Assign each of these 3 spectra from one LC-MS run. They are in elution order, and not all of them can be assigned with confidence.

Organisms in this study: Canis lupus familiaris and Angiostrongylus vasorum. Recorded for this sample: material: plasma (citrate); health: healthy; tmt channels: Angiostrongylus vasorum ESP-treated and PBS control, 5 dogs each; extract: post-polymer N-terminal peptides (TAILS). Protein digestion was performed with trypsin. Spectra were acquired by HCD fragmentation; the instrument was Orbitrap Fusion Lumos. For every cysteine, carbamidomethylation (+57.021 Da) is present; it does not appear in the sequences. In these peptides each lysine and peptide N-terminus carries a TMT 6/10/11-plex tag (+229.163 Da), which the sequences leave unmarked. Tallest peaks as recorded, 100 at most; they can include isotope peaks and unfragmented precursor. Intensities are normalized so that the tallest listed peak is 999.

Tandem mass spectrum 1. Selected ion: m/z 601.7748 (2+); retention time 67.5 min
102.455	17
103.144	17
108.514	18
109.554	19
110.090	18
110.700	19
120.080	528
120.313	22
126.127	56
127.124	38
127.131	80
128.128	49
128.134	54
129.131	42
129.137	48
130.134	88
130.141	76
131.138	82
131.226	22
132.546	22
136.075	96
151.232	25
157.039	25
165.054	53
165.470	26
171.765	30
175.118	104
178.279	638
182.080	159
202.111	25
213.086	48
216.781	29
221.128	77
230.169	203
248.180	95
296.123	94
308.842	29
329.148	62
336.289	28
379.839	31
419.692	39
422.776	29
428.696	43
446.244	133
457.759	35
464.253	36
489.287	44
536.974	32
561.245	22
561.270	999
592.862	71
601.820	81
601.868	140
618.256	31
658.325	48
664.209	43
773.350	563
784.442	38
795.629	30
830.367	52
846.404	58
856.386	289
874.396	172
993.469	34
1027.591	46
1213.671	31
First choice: TDDPDTFY (99%)
Elemental formula: C51[13C]4H76N9[15N]O20
Precursor neutral mass: 1201.535 Da
Residues the ladder does not order: T1-D2
Assignments: 120.08 (imm F), 126.13 (reporter ion), 127.12 (reporter ion), 127.13 (reporter ion), 128.13 (reporter ion), 128.13 (reporter ion), 129.13 (reporter ion), 129.14 (reporter ion), 130.13 (reporter ion), 130.14 (reporter ion), 131.14 (reporter ion), 136.08 (imm Y), 182.08 (y(1)), 213.09 (int DP), 230.17 (intact tag), 329.15 (y(2)), 446.24 (b(2)), 561.27 (b(3)), 658.33 (b(4)), 773.35 (b(5)), 846.40 (a(6)), 856.39 (b(6)-H2O), 874.40 (b(6))

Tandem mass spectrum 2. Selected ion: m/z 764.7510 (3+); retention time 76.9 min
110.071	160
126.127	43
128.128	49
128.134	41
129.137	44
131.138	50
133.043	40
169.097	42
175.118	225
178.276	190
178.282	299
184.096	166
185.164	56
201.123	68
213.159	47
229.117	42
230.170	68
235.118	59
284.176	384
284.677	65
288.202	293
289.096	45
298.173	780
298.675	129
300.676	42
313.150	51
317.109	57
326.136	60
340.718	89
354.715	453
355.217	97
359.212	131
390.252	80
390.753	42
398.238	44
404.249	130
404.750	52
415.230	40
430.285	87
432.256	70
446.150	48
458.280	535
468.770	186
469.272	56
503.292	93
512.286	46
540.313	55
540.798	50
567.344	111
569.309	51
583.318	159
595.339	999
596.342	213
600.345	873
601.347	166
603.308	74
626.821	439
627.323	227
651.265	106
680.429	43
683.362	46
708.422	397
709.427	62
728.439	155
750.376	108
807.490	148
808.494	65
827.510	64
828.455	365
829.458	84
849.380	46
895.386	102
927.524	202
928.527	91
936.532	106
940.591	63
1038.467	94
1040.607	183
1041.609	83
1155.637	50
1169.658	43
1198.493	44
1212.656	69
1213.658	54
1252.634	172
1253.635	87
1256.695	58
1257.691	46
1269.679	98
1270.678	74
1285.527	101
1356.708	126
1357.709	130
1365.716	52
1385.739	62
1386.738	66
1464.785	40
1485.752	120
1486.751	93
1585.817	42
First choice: unassigned
Precursor neutral mass: 2291.231 Da

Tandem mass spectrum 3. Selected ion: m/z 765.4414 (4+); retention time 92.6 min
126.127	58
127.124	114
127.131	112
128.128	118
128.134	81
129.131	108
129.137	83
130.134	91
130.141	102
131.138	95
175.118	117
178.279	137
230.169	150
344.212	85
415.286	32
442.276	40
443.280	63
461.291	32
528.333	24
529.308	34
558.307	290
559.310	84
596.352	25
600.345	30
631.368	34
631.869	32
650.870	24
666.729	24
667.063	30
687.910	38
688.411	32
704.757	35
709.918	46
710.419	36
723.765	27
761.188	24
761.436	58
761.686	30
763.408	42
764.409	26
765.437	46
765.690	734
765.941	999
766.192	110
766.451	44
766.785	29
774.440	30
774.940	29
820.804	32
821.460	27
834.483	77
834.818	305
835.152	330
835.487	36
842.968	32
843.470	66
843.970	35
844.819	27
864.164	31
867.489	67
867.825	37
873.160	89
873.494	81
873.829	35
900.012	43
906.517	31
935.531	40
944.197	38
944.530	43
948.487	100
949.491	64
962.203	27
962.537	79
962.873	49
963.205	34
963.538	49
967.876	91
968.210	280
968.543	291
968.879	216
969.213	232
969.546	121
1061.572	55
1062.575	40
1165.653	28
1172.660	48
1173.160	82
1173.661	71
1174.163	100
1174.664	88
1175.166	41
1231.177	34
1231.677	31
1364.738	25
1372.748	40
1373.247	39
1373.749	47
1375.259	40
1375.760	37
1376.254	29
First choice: NVN[+0.9840]FQKAIHEKLGQYASPVAR (99%)
Elemental formula: C130[13C]12H227N34[15N]3O37
Precursor neutral mass: 3057.736 Da
Residues the ladder does not order: F4-A7, G13-Q14, P18-A20
Assignments: 126.13 (reporter ion), 127.12 (reporter ion), 127.13 (reporter ion), 128.13 (reporter ion), 128.13 (reporter ion), 129.13 (reporter ion), 129.14 (reporter ion), 130.13 (reporter ion), 130.14 (reporter ion), 131.14 (reporter ion), 175.12 (y(1)), 230.17 (intact tag), 344.21 (b(1)), 415.29 (a(2)), 442.28 (y(4)), 443.28 (b(2)), 529.31 (y(5)), 558.31 (b(3)), 559.31 (b(3) iso1), 600.35 (y(6)), 631.37 (b(7)^2), 631.87 (b(7)^2 iso1), 666.73 (b(11)^3), 667.06 (b(11)^3 iso1), 687.91 (b(8)^2), 688.41 (b(8)^2 iso1), 709.92 (y(11)^2), 710.42 (y(11)^2 iso1), 761.19 (prec-NH3^4), 761.44 (prec-NH3^4 iso1), 761.69 (prec-NH3^4 iso2), 763.41 (y(7)), 764.41 (y(7) iso1), 765.44 (prec^4), 774.44 (y(12)^2), 774.94 (y(12)^2 iso1), 834.48 (y(18)^3), 842.97 (y(13)^2), 873.16 (b(17)^3), 873.49 (b(17)^3 iso1), 873.83 (b(17)^3 iso2), 948.49 (y(9)), 949.49 (y(9) iso1), 1061.57 (y(10)), 1062.58 (y(10) iso1)